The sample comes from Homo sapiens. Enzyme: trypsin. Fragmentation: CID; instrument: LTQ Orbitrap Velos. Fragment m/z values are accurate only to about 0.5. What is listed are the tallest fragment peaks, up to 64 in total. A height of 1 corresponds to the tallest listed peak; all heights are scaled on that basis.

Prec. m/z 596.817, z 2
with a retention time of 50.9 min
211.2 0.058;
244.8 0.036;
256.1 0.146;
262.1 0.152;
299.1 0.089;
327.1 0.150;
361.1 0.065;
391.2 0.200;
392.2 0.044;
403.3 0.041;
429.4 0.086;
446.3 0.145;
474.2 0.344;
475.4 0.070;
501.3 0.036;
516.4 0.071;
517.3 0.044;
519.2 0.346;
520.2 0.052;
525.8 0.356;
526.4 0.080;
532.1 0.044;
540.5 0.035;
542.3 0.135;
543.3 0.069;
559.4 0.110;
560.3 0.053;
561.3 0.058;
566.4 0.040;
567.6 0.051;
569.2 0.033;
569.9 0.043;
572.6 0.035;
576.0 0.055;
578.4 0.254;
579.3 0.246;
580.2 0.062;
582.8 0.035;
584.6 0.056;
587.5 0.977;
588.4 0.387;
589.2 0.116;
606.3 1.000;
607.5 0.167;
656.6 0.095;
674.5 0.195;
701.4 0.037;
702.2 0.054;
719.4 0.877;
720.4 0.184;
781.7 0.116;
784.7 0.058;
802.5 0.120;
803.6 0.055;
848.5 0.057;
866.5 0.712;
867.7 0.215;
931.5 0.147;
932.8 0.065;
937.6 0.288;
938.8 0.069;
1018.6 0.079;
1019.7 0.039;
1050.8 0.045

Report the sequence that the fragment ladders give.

Precursor record: m/z 596.817 | charge 2+ | neutral mass 1191.619 Da.

y series, read from the C-terminus, starting from water plus a proton (19.018):
y2 262.1: +243.1 = a gap that could be D + K/Q, or E + N, or G + W, or R + S
y3 391.2: +129.1 = E
y4 519.2: +128.0 = K/Q
y5 606.3: +87.1 = S
y6 719.4: +113.1 = L/I
y7 866.5: +147.1 = F
y8 937.6: +71.1 = A
y9 1050.8: +113.2 = L/I
Final y -> MH+: 141.8 = possibly A + A

Stepping through the b ions from the N-terminus, beginning from a proton (1.007):
b ion 256.1: +255.1 = a gap that could be R + V
b ion 327.1: +71.0 = A
b ion 474.2: +147.1 = F
b ion 587.5: +113.3 = L/I
b ion 674.5: +87.0 = S
b ion 802.5: +128.0 = K/Q
b ion 931.5: +129.0 = E
b ion 1018.6: +87.1 = S
The gap from the last b ion to the whole peptide (MH+, less water) is 156.0, which corresponds to R

Combined: [141.8 Da]LAFLS(K/Q)ESR. These steps give only the mass of each gap. L = Leu or Ile.

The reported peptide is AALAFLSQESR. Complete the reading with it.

141.8 Da is AA, whose residues add up to 142.074.
Whole peptide: calculated 1191.625 Da, measured 1191.619.

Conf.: 99%
Ion assignments:
256.1 b(3)
262.1 y(2)
299.1 a(4)
327.1 b(4)
391.2 y(3)
392.2 y(3) isotope
446.3 a(5)
474.2 b(5)
501.3 y(4)-H2O
519.2 y(4)
520.2 y(4) isotope
525.8 y(9)²⁺
559.4 a(6)
587.5 b(6)
606.3 y(5)
674.5 b(7)
701.4 y(6)-H2O
719.4 y(6)
720.4 y(6) isotope
802.5 b(8)
803.6 b(8) isotope
848.5 y(7)-H2O
866.5 y(7)
931.5 b(9)
937.6 y(8)
938.8 y(8) isotope
1018.6 b(10)
1019.7 b(10) isotope
1050.8 y(9)